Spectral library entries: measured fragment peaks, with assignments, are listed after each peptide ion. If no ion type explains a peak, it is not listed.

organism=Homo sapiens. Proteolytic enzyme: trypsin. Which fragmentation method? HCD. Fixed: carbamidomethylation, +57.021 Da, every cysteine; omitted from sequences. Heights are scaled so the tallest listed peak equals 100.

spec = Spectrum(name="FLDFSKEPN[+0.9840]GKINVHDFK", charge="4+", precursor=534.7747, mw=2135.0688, peakList=[(102.055, 5.1, "imm E"), (110.071, 8.0, "imm H"), (120.081, 100.0, "imm F"), (129.102, 44.1, "y(1)-H2O"), (130.086, 6.9, "y(1)-NH3"), (147.112, 13.5, "y(1)"), (201.122, 4.6, "internal-LD-CO"), (216.133, 8.6, "internal-SK"), (229.116, 3.3, "internal-LD"), (233.164, 33.8, "a(2)"), (235.107, 17.6, "internal-FS"), (253.092, 3.2, "internal-HD"), (261.159, 6.5, "b(2)"), (263.102, 5.7, "internal-DF"), (294.181, 22.5, "y(2)"), (376.185, 4.3, "b(3)"), (398.202, 3.4, "internal-PN[+0.9840]GK"), (409.207, 3.2, "y(3)"), (492.247, 3.1, "internal-FSKE"), (529.291, 8.6, "y(9)++"), (546.265, 4.8, "y(4)"), (586.808, 3.3, "y(10)++"), (625.977, 6.2, "y(16)+++"), (626.314, 8.9, "y(16)+++ isotope"), (635.331, 11.7, "y(11)++"), (690.844, 4.5, "y(12)-H2O++"), (807.416, 3.2, "y(14)++"), (872.461, 5.3, "y(7)")])
Confidence in the match: confident, 99%

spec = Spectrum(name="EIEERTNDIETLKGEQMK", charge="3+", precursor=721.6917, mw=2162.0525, peakList=[(101.071, 11.9, "imm Q"), (102.055, 30.8, "a(1)"), (104.053, 12.4, "imm M"), (129.102, 100.0, "y(1)-H2O"), (130.086, 32.1, "y(1)-NH3"), (147.112, 48.3, "y(1)"), (215.138, 64.2, "a(2)"), (216.097, 24.2, "internal-TN"), (225.123, 12.9, "b(2)-H2O"), (243.132, 16.0, "b(2)"), (278.153, 19.2, "y(2)"), (360.688, 10.7, "y(6)++"), (467.755, 21.5, "y(8)++"), (485.215, 10.2, "b(8)-H2O++"), (532.275, 10.6, "y(9)++"), (574.261, 12.6, "y(5)-H2O"), (588.819, 24.5, "y(10)++"), (592.275, 68.6, "y(5)"), (678.676, 10.8, "y(17)+++"), (713.340, 26.1, "b(12)-H2O++"), (715.690, 47.7, "prec-H2O+++"), (833.453, 19.9, "y(7)"), (934.496, 35.7, "y(8)"), (943.454, 9.5, "b(16)++"), (952.453, 12.3, "y(16)-NH3++"), (960.966, 27.8, "y(16)++"), (969.425, 31.3, "b(8)-H2O"), (987.434, 57.4, "b(8)"), (1045.526, 9.6, "y(9)-H2O"), (1063.540, 19.3, "y(9)"), (1100.510, 13.1, "b(9)"), (1211.548, 13.2, "b(10)-H2O"), (1229.558, 16.9, "b(10)"), (1330.597, 11.2, "b(11)"), (1443.683, 11.3, "b(12)")])
Confidence in the match: confident, 99%

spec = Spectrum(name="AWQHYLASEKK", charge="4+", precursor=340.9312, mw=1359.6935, peakList=[(102.055, 9.6, "imm E"), (110.072, 28.7, "imm H"), (129.102, 100.0, "y(1)-H2O"), (130.086, 23.8, "y(1)-NH3"), (136.076, 56.9, "imm Y"), (147.113, 29.2, "y(1)"), (159.092, 61.8, "imm W"), (230.129, 25.9, "a(2)"), (257.197, 7.9, "y(2)-H2O"), (275.208, 31.5, "y(2)"), (281.663, 7.3, "y(5)++"), (386.240, 8.2, "y(3)-H2O"), (404.249, 7.6, "y(3)"), (429.185, 15.3, "internal-QHY"), (452.204, 15.8, "internal-WQH"), (488.264, 7.8, "y(8)++"), (491.283, 54.3, "y(4)"), (543.288, 11.6, "y(9)-H2O++"), (543.785, 13.2, "y(9)-NH3++"), (562.321, 49.0, "y(5)"), (675.406, 13.4, "y(6)"), (838.463, 11.6, "y(7)")])
Confidence in the match: confident, 99%

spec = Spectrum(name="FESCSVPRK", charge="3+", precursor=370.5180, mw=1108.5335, peakList=[(102.054, 6.5, "imm E"), (120.080, 100.0, "imm F"), (129.102, 6.4, "y(1)-H2O"), (130.086, 5.0, "y(1)-NH3"), (133.043, 9.7, "imm C(cam)"), (147.112, 7.6, "y(1)"), (189.086, 4.9, "internal-ES-CO"), (199.071, 3.2, "internal-ES-H2O"), (200.637, 5.4, "y(3)++"), (217.082, 2.4, "internal-ES"), (220.074, 6.0, "internal-SC-CO"), (248.069, 8.8, "internal-SC"), (249.122, 16.0, "a(2)"), (254.161, 5.0, "internal-PR"), (277.118, 9.5, "b(2)"), (364.150, 4.2, "b(3)"), (365.190, 3.3, "y(6)-NH3++"), (373.702, 9.8, "y(6)++"), (383.241, 5.2, "y(3)-NH3"), (400.266, 61.3, "y(3)"), (417.220, 18.4, "y(7)++"), (472.732, 10.7, "y(8)-H2O++"), (481.739, 9.8, "y(8)++"), (499.332, 10.2, "y(4)"), (524.183, 3.4, "b(4)"), (586.365, 29.9, "y(5)"), (746.399, 9.9, "y(6)")])
Confidence in the match: confident, 99%